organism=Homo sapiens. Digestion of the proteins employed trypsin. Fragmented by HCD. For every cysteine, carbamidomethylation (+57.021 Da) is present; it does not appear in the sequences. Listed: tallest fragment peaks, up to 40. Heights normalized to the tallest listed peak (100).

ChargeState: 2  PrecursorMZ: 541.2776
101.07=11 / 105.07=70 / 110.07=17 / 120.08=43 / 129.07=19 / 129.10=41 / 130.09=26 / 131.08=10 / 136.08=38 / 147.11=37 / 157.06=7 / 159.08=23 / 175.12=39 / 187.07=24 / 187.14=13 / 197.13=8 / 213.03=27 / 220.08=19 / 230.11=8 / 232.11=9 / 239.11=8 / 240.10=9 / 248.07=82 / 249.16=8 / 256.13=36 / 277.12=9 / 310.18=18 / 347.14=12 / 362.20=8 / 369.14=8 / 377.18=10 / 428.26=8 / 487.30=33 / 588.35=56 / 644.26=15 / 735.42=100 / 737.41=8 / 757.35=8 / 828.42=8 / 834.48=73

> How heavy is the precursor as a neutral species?
The value is 1080.541 Da, the product of (m/z − 1.00728) and 2.

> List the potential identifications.
1. SCVFTGAIAR, probability 0.99

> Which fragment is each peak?
y1 at 175.12 | y5 at 487.30 | y6 at 588.35 | y7 at 735.42 | y8 at 834.48 | b2 at 248.07 | b3 at 347.14 | a2 at 220.08 | int(GA-CO) at 101.07 | int(GA) at 129.07 | int(TG-CO) at 131.08 | int(TG) at 159.08 | int(TGA) at 230.11 | int(FTGA) at 377.18 | immonium F at 120.08